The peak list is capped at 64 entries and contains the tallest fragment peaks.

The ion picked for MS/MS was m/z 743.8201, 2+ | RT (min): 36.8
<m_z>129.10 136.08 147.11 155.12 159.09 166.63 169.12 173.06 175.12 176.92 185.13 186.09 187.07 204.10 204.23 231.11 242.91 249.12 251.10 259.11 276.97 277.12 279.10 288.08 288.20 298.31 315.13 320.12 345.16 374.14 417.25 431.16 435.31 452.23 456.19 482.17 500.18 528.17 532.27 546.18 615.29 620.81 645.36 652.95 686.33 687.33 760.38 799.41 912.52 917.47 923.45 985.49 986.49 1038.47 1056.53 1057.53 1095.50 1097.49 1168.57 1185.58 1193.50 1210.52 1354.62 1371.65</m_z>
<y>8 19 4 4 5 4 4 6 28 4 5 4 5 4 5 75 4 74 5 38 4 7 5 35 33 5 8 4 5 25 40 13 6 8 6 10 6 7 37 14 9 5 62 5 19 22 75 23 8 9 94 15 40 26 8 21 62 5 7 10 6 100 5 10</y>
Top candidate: EFDGDYDIDELR
Match probability: 99%
Could also be: nothing close
PTMs: none
Calculated mass: 1485.6260 Da
Mass error: -0.2 ppm
Explained intensity: 66%
Cleavages seen: 10 of 11
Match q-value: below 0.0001
Taxon: Flavobacterium johnsoniae
Neutral mass: 1485.626 Da
Order not fixed by the main ion series: E1-F2
Fragment assignments: 136.08 imm. Y; 173.06 internal DG; 175.12 y1; 249.12 a2; 251.10 internal DY-28; 259.11 b2-18; 277.12 b2; 279.10 internal DY; 288.08 internal DGD; 288.20 y2; 320.12 internal FDG; 374.14 b3-18; 417.25 y3; 431.16 b4-18; 532.27 y4; 546.18 b5-18; 645.36 y5; 760.38 y6; 923.45 y7; 1038.47 y8; 1095.50 y9; 1193.50 y10-17; 1210.52 y10
Probably co-isolated: IGEQAWIAYYNR, charge 2, m/z 742.37; its peaks: 452.23 y3; 615.29 y4; 686.33 y5; 799.41 y6; 985.49 y7; 1056.53 y8

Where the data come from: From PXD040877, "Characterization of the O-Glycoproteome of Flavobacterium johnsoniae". Species of origin: Flavobacterium johnsoniae UW101. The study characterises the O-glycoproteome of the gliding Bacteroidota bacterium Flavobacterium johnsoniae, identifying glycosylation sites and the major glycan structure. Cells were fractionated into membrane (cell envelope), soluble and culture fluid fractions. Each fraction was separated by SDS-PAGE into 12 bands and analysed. Sample conditions: strain: UW101; extract: SDS-PAGE gel bands, trypsin digest. Proteolytic enzyme: trypsin. Which instrument? Orbitrap Fusion Lumos.